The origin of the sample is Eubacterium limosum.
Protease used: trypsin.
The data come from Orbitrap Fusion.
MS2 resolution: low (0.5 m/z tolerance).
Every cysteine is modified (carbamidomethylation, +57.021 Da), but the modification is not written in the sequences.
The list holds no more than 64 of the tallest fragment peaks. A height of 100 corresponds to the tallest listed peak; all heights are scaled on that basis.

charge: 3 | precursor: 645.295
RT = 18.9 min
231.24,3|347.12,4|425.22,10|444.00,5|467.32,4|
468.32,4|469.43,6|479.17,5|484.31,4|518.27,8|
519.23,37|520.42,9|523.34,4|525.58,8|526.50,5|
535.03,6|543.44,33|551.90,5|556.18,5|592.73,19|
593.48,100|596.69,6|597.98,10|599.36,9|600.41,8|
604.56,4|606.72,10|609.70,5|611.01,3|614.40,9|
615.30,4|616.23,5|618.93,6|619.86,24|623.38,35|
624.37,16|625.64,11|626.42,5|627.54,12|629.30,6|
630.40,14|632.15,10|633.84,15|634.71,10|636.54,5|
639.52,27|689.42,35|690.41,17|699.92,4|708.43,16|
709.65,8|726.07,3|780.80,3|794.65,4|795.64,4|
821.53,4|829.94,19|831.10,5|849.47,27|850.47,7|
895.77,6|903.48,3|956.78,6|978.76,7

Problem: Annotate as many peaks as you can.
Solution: 519.23 is y5, 689.42 is y7 +GI, 849.47 is y8 +C, 425.22 is y8^2+, 726.07 is y13^2+, 829.94 is y15^2+ +AH, 484.31 is b4, 599.36 is b5 +D, 543.44 is b9^2+, 623.38 is b10^2+ +C, 708.43 is b12^2+ +GI, 614.40 is y6-H2O or b10-H2O^2+, 639.52 is prec-H2O^3+, 520.42 is y5 isotope, 690.41 is y7 isotope, 850.47 is y8 isotope

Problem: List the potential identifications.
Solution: FKAHDENNECGIGDTVK - firm, 99%

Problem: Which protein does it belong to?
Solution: Small ribosomal subunit protein uS17 (rpsQ, A0AAC9QT18), residues 45 to 61.

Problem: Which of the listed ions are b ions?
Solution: b4, b5, b9, b10 and b12.